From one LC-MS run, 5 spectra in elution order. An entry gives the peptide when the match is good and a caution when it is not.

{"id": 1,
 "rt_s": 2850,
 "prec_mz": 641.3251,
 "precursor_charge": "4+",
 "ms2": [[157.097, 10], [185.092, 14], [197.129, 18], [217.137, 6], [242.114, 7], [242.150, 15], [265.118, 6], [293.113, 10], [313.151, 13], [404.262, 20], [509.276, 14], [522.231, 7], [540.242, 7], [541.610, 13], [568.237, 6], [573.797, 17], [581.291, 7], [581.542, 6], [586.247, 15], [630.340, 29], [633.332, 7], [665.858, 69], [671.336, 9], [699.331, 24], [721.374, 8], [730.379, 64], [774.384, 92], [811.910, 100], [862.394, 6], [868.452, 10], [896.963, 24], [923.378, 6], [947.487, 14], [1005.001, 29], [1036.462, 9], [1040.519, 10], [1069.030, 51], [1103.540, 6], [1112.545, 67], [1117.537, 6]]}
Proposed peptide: AAVPSGAS[Formyl]TGIYEALELRDNDKTR
Confidence: highly likely
Cleavages seen: 16 of 23 | Observed mass: 2561.271 Da
Fragment matches:
157.097 → internal PS-28
185.092 → internal PS
197.129 → internal VP
242.114 → internal PSG
242.150 → b3
265.118 → internal YE-28
293.113 → internal YE
313.151 → internal PSGA
404.262 → y3
509.276 → y8^2
541.610 → y13^3
573.797 → y9^2
630.340 → y10^2
633.332 → y5
665.858 → y11^2
721.374 → y12-18^2
730.379 → y12^2
774.384 → y21^3
811.910 → y13^2
868.452 → y14^2
896.963 → y15^2
947.487 → y16^2
1005.001 → y17^2
1040.519 → y18^2
1069.030 → y19^2
1103.540 → b12
1112.545 → y20^2

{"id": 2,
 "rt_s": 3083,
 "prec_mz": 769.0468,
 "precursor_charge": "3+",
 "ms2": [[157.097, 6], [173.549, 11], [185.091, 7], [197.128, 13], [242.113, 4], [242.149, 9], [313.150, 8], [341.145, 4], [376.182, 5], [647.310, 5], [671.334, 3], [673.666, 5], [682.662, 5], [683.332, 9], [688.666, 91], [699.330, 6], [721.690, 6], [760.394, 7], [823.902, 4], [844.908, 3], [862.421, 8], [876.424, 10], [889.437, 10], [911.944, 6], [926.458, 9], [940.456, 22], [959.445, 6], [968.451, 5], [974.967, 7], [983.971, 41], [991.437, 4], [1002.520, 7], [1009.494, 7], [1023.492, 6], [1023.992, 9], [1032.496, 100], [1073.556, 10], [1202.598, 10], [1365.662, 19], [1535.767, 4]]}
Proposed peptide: AAVPSGAS[Formyl]TGIYEALELRDNDK
Confidence: less likely
Not ruled out: AAVPS[Formyl]GASTGIYEALELRDNDK, less likely; AAVPSGAST[Formyl]GIYEALELRDNDK, less likely
Observed mass: 2304.119 Da
Fragment matches (first sequence):
157.097 → internal PS-28
185.091 → internal PS
197.128 → internal VP
242.113 → internal PSG
242.149 → b3
313.150 → internal PSGA
376.182 → y3
647.310 → y5
683.332 → y11^2
688.666 → y19^3
721.690 → y20^3
760.394 → y6
876.424 → y15^2
889.437 → y7
911.944 → y16^2
974.967 → y18-18^2
983.971 → y18^2
1002.520 → y8
1023.492 → y19-18^2
1023.992 → y19-17^2
1032.496 → y19^2
1073.556 → y9
1202.598 → y10
1365.662 → y11
1535.767 → y13

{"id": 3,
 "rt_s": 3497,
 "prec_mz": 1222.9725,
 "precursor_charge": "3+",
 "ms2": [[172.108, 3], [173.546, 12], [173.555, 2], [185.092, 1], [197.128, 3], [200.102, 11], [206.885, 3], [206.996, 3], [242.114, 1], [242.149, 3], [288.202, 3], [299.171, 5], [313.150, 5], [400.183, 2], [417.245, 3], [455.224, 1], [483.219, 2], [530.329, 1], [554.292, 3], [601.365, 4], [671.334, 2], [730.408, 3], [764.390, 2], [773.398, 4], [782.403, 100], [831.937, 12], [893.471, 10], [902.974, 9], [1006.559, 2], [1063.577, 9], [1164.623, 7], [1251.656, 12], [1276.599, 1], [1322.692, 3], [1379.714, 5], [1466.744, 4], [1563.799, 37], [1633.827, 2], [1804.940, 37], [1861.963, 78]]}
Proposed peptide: GN[Deamidated]PTVEVDLYTAKGLFRAAVPSGASTGIYEALELR
Confidence: more likely than not
Not ruled out: GNPTVEVDLYTAKGLFRAAVPSGASTGIYEALELR as its M+1 isotope, less likely
Observed mass: 3665.896 Da
Fragment matches (first sequence):
185.092 → internal PS
197.128 → internal VP
242.114 → a3
242.149 → internal AAV
288.202 → y2
313.150 → internal PSGA
400.183 → internal PSGAS
417.245 → y3
530.329 → y4
601.365 → y5
730.408 → y6
773.398 → y15-18^2
782.403 → y15^2
831.937 → y16^2
893.471 → y7
902.974 → y18^2
1006.559 → y8
1063.577 → y9
1164.623 → y10
1251.656 → y11
1322.692 → y12
1379.714 → y13
1466.744 → y14
1563.799 → y15
1804.940 → y18

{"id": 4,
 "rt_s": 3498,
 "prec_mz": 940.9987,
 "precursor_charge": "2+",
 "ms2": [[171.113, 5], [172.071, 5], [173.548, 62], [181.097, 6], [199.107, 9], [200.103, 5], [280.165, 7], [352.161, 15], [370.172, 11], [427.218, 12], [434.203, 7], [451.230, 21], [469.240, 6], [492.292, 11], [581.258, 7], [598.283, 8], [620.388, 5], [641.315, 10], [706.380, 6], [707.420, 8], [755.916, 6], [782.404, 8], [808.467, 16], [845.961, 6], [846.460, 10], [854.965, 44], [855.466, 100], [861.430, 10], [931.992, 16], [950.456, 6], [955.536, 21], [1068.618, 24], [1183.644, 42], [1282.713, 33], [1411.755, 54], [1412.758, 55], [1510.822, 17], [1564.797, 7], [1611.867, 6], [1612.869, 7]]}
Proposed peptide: GNPTVEVDLYTAKGLFR as its M+1 isotope
Confidence: almost certain
Cleavages seen: 10 of 16 | Observed mass: 1879.983 Da (M+1 peak)
Fragment matches:
171.113 → internal GL
172.071 → b2
181.097 → internal PT-18
199.107 → internal PT
352.161 → b4-18
370.172 → b4
427.218 → internal PTVE
451.230 → b5-18
469.240 → b5
492.292 → y4
581.258 → b6-17
598.283 → b6
620.388 → y5
641.315 → internal PTVEVD
706.380 → y12^2
755.916 → y13^2
845.961 → y15-18^2
846.460 → y15-17^2
854.965 → y15^2
855.466 → y15^2+i
931.992 → precursor-17^2
955.536 → y8
1068.618 → y9
1183.644 → y10
1282.713 → y11
1411.755 → y12
1412.758 → y12+i
1510.822 → y13
1611.867 → y14
1612.869 → y14+i

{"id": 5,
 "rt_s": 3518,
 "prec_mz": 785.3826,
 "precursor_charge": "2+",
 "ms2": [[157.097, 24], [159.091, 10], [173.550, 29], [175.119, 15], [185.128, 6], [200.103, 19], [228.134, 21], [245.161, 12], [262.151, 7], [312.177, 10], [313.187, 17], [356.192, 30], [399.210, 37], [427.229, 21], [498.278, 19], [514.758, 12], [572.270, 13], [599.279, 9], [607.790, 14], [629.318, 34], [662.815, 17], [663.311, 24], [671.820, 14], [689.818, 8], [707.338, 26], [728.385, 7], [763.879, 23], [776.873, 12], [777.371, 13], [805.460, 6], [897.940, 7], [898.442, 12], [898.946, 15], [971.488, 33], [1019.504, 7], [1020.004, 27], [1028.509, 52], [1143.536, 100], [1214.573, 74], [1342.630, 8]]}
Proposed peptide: LAQNS[Formyl]GWGVMVSHR
Confidence: about even
Not ruled out: LAQS[Formyl]NGWGVMVSHR, less likely
Observed mass: 1568.751 Da
Fragment matches (first sequence):
157.097 → internal GV
159.091 → immonium W
175.119 → y1
185.128 → b2
200.103 → internal AQ
312.177 → y2
313.187 → b3
399.210 → y3
427.229 → b4
498.278 → y4
514.758 → y9^2
572.270 → y10^2
599.279 → b6
629.318 → y5
689.818 → b13-17^2
728.385 → y6
776.873 → precursor-17^2
777.371 → precursor-17^2+i
971.488 → y8
1028.509 → y9
1143.536 → y10

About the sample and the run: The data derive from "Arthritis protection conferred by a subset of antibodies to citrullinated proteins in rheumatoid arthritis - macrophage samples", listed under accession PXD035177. Sample source (organism): Mus musculus. Recorded for this sample: material: macrophage protein extract; treatment: LPS stimulation overnight; dose: 500 ng/ml LPS; extract: immunoprecipitation with biotinylated monoclonal antibody. The proteins were cleaved with trypsin. Spectra from Orbitrap Fusion Lumos, fragmentation method HCD.